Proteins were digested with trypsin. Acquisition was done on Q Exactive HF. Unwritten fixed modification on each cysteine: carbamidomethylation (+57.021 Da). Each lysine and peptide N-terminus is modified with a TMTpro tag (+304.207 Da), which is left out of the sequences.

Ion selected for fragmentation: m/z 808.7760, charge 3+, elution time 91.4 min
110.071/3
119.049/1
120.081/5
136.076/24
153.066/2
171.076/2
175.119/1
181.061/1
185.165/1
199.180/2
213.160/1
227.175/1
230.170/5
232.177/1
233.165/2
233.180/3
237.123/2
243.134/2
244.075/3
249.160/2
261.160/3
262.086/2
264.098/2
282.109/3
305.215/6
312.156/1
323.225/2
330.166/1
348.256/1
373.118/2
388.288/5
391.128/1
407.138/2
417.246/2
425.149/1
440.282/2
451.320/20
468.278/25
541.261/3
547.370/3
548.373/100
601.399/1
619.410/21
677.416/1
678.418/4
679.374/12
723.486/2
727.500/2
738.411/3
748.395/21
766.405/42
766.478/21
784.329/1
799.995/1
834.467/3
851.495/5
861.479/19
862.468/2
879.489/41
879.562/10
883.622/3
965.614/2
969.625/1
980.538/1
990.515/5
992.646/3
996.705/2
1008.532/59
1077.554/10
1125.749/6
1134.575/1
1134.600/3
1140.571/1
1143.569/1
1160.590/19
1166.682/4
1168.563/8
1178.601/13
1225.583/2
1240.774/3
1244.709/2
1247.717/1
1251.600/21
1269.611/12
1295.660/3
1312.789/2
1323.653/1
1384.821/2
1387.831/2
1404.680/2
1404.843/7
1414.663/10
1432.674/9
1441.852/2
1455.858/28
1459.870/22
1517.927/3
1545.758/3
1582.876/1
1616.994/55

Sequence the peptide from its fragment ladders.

A neutral mass of 2423.306 Da follows from the precursor at m/z 808.7760 with charge 3+.

y ions: C-terminus first, starting mass water plus a proton (19.018):
y1 451.320: +432.302 = K(+304.21)
y2 548.373: +97.053 = P
y3 619.410: +71.037 = A
y4 766.478: +147.068 = F
y5 879.562: +113.084 = L/I
y6 992.646: +113.084 = L/I
From the last y ion to the intact peptide (MH+): 1431.67 = a gap of unknown composition

b ladder, starting at 1.007 for a proton, read from the N-terminus:
b1 468.278: +467.271 = Y with the terminal +304.21
b3 679.374: +211.096 = possibly N + P (order not shown)
b4 766.405: +87.031 = S
b5 879.489: +113.084 = L/I
b6 1008.532: +129.043 = E
b7 1168.563: +160.031 = C(+57.02)
b8 1269.611: +101.048 = T
b9 1432.674: +163.063 = Y
b10 1545.758: +113.084 = L/I

The steps fix Y{211.096}SLECTYLLFAPK, where a mass stands for residues that they leave open. Each L may be isoleucine.

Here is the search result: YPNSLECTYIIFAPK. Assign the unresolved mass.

Gap 211.096 -> PN (211.096)
Calculated mass 2423.306 Da; observed 2423.306 Da.

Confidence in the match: 0.99
Labelled peaks:
451.320 → y1
548.373 → y2
619.410 → y3
766.478 → y4
879.562 → y5
440.282 → y5++
992.646 → y6
468.278 → b1
679.374 → b3
766.405 → b4
879.489 → b5
1008.532 → b6
1168.563 → b7
1269.611 → b8
1432.674 → b9
1545.758 → b10
601.399 → y3-H2O
748.395 → b4-H2O
861.479 → b5-H2O
862.468 → b5-NH3
990.515 → b6-H2O
1251.600 → b8-H2O
1414.663 → b9-H2O
738.411 → a4
851.495 → a5
980.538 → a6
1140.571 → a7
1404.680 → a9
199.180 → int. II-CO
227.175 → int. II
233.165 → int. IF-CO
243.134 → int. LE
244.075 → int. CT-H2O
261.160 → int. IF
262.086 → int. CT
312.156 → int. SLE-H2O
330.166 → int. SLE
373.118 → int. ECT-H2O
391.128 → int. ECT
407.138 → int. CTY-H2O
425.149 → int. CTY
541.261 → int. PNSLE
120.081 → F immonium
136.076 → Y immonium
305.215 → cleaved tag